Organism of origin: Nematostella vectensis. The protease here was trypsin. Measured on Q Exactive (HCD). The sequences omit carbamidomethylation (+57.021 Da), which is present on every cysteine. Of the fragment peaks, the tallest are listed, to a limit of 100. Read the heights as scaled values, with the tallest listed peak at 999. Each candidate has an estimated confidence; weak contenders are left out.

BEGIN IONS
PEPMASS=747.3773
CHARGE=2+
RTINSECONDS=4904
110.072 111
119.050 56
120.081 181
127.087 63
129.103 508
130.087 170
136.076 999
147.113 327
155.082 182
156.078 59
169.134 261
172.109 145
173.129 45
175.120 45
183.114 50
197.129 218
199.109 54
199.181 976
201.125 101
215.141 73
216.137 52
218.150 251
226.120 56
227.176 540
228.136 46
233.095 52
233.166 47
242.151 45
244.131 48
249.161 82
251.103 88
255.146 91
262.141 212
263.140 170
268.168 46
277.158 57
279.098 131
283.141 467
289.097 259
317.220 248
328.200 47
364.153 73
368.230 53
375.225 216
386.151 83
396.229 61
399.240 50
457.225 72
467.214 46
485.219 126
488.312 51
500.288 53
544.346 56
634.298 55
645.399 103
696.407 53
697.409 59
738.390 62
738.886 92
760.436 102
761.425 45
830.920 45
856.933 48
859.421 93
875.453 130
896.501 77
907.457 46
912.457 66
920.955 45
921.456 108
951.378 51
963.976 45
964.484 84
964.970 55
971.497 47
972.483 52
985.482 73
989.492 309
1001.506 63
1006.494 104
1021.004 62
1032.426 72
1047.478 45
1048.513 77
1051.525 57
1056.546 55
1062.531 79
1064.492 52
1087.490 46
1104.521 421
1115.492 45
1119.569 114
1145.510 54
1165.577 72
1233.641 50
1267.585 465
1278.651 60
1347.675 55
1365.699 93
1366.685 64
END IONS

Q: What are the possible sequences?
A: LLYDNDDTNIVAK
Probability correct: 90%

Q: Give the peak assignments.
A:
y_1-18: 129.103
y_1-17: 130.087
Y immonium: 136.076
y_1: 147.113
a_2: 199.181
y_2-17: 201.125
y_2: 218.150
b_2: 227.176
int. NI: 228.136
int. LY-28: 249.161
int. YD-28: 251.103
int. LY: 277.158
int. YD: 279.098
y_3: 317.220
y_5: 544.346
y_11(2+): 634.298
y_6: 645.399
y_8: 875.453
y_9: 989.492
y_10-17: 1087.490
y_10: 1104.521
y_11: 1267.585